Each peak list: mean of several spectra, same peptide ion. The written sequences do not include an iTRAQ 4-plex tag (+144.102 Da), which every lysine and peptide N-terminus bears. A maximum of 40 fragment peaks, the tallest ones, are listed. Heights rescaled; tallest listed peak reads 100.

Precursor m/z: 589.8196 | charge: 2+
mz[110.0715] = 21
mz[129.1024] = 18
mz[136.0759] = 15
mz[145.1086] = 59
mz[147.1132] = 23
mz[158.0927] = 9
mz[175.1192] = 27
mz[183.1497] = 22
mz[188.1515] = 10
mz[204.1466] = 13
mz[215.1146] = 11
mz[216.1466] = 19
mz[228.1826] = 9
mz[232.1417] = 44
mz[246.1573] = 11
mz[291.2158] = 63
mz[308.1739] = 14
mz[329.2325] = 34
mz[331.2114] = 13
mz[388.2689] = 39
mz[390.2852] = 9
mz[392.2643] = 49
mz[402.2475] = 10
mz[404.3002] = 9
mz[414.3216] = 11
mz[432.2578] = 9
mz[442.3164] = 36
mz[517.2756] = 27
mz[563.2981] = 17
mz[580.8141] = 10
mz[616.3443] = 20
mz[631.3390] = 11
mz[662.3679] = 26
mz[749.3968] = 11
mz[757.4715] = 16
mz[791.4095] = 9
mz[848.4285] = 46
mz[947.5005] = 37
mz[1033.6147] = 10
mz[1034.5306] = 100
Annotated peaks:
y1+ +R: 175.1192
y4+ +SIG: 432.2578
y5+ +M: 563.2981
y6+ +V: 662.3679
y7+ +E: 791.4095
y8+ +G: 848.4285
b1+ +S: 232.1417
b2+ +V: 331.2114
b4+ +GE: 517.2756
b5+ +V: 616.3443
b8+ +MSI: 947.5005
y1-NH3+: 158.0927
y2-NH3+: 215.1146
a1+: 204.1466
precursor-H2O++: 580.8141
intact tag: 145.1086
Possible sequences:
1) SVGEVMSIGR [almost certain]
Bond coverage: 8 of 9

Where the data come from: The sample comes from Plasmodium falciparum. Which fragmentation method? HCD.